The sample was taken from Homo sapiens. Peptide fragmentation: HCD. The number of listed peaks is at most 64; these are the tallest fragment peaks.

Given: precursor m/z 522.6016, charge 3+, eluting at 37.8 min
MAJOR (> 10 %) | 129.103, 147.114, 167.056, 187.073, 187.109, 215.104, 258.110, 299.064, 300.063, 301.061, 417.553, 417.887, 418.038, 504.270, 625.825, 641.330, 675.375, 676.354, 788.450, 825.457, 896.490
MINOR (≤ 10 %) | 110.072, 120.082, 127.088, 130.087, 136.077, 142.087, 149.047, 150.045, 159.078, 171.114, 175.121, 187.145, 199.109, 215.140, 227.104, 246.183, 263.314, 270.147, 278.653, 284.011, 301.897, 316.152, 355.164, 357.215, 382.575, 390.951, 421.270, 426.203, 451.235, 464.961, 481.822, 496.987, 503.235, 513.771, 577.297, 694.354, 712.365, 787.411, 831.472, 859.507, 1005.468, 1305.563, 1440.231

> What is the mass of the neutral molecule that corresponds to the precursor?
Taking the proton mass 1.00728 off the m/z and then multiplying by 3 gives 1564.783 Da.

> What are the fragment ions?
y(1) (147.114) | y(2) (246.183) | y(4) (504.270) | y(5) (641.330) | y(6) (712.365) | y(7) (825.457) | y(8) (896.490) | y(10) 2+ (577.297) | y(11) 2+ (625.825) | y(11) 3+ (417.553) | y(12) 2+ (676.354) | y(12) 3+ (451.235) | b(2) (215.104) | b(3) (316.152) | y(1)-H2O (129.103) | y(1)-NH3 (130.087) | y(3)-H2O (357.215) | y(6)-H2O (694.354) | a(2) (187.109) | internal TP-CO (171.114) | internal TP (199.109) | internal PE (227.104) | internal EQ (258.110) | internal PEQ (355.164) | internal PEQA (426.203) | imm H (110.072) | y(11) 3+ isotope (417.887)

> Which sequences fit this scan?
DVTPEQALAHEEVK 0.99